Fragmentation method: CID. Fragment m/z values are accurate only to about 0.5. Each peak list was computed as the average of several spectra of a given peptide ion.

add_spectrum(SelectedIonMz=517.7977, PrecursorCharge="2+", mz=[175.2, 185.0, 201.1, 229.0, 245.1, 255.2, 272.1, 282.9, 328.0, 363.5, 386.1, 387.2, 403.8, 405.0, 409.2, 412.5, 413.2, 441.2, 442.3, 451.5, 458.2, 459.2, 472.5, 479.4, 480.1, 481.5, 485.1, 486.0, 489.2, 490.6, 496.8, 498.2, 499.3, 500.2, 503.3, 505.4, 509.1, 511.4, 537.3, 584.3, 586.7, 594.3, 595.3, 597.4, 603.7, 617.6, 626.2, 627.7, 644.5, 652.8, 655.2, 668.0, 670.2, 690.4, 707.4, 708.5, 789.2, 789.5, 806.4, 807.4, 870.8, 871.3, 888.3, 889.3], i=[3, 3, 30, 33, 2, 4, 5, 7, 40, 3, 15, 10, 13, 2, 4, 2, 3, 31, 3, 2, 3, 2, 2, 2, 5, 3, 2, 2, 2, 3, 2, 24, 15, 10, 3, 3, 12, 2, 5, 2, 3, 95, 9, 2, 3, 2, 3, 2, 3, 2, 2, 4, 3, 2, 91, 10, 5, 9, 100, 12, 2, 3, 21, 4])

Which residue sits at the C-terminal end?
Residue: lysine (K).

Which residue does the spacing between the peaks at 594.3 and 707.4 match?
The interval measures 113.1 and matches leucine or isoleucine (L/I), residue mass 113.1.

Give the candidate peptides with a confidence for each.
DIVLGQYVK
Estimated probability: 99%

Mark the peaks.
y3: 409.2
y4: 537.3
y5: 594.3
y6: 707.4
y7: 806.4
y7^2+: 403.8
b2: 229.0
b3: 328.0
b4: 441.2
b5: 498.2
b6: 626.2
b8: 888.3
y6-NH3: 690.4
b8-NH3: 871.3
a2: 201.1
b7 or y7-NH3: 789.5
b4 13C: 442.3
y5 13C: 595.3
y6 13C: 708.5
y7 13C: 807.4
b8 13C: 889.3

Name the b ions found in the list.
b2, b3, b4, b5, b6 and b8.

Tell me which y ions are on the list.
y3, y4, y5, y6 and y7.